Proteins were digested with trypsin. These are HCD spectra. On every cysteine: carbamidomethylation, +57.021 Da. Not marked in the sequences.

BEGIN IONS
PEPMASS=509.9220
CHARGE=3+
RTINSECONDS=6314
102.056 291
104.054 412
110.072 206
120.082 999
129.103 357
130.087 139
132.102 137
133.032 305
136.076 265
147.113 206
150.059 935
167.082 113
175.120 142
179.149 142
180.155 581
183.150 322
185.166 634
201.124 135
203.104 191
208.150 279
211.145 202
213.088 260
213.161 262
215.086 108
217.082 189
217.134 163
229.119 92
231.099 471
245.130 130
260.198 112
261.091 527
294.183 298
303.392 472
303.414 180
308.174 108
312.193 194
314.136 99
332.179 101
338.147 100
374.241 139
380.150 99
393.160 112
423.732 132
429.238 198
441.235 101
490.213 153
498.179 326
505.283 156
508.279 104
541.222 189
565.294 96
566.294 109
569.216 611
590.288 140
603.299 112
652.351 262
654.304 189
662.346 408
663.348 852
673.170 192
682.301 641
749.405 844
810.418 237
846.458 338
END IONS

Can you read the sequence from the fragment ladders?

A precursor at m/z 509.9220 with charge 3+ means a neutral mass of 1526.744 Da.

y series, read from the C-terminus, starting from water plus a proton (19.018):
y1 147.113: +128.095 = K
y2 260.198: +113.085 = L/I
y3 374.241: +114.043 = N
y4 505.283: +131.042 = M
y5 652.351: +147.068 = F
y6 749.405: +97.054 = P
y7 846.458: +97.053 = P
Gap from the last y ion to MH+: 681.29 = an unread stretch

Reading the b ions from the N-terminus, with a proton (1.007) as the start:
b? 498.179: +497.172 = an unread stretch
b? 569.216: +71.037 = A
b? 682.301: +113.085 = L/I

Result: [497.172]ALPPFMNLK, incomplete where a mass is shown. I and L are not distinguished.

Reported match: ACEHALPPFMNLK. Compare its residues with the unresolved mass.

Gap 497.172 -> AC[Carbamidomethyl]EH (497.169)
Its calculated mass is 1526.737 Da, and the precursor gives 1526.744.

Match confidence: 99%
Fragment annotation: 147.11 [y1+ +K] | 260.20 [y2+ +L] | 374.24 [y3+ +N] | 505.28 [y4+ +M] | 652.35 [y5+ +F] | 749.41 [y6+ +P] | 846.46 [y7+ +P] | 423.73 [y7++] | 498.18 [b4+] | 569.22 [b5+ +A] | 682.30 [b6+ +L] | 129.10 [y1-H2O+] | 130.09 [y1-NH3+] | 541.22 [a5+] | 654.30 [a6+] | 338.15 [internal EHA] | 393.16 [internal FMN] | 490.21 [internal PFMN] | 603.30 [internal PFMNL] | 102.06 [imm. E] | 104.05 [imm. M] | 110.07 [imm. H] | 120.08 [imm. F]